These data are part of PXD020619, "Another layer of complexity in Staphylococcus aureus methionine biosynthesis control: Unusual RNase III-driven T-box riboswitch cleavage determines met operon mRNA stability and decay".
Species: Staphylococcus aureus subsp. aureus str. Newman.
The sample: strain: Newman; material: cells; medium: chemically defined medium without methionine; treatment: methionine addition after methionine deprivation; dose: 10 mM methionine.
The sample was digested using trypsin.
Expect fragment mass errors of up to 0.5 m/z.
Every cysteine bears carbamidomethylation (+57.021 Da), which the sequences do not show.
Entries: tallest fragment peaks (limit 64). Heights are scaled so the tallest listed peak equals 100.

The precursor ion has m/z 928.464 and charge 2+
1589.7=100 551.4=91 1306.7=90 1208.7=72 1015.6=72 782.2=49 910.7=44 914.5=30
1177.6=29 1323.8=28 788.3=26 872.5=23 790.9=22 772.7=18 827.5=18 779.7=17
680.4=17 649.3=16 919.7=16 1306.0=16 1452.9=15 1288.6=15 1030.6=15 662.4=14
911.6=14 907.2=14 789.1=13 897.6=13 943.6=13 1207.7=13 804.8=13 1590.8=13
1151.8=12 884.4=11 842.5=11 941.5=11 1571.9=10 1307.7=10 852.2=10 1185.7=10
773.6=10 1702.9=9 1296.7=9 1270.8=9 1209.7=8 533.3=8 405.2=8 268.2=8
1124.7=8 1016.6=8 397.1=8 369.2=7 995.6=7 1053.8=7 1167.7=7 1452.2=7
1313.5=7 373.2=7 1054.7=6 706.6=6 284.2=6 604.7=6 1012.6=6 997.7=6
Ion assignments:
- y2 +LK[Label:13C(6)15N(2)], 268.2
- y5 +PAD, 551.4
- y6 +E, 680.4
- y7 +F, 827.5
- y8 +S, 914.5
- y9 +T, 1015.6
- y10 +K[Label:13C(6)15N(2)], 1151.8
- y11 +G, 1208.7
- b3 +LYQ, 405.2
- y5-H2O, 533.3
- y9-H2O, 997.7
- b9-NH3, 1012.6
- b11-NH3, 1288.6
- parent-H2O 2+, 919.7
- y9 isotope, 1016.6
- y11 isotope, 1209.7
Rank 1: LYQENGK[Label:13C(6)15N(2)]TSFEPADLK[Label:13C(6)15N(2)], 90%
Share of listed intensity explained: 32% | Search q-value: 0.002 | Organism: Staphylococcus aureus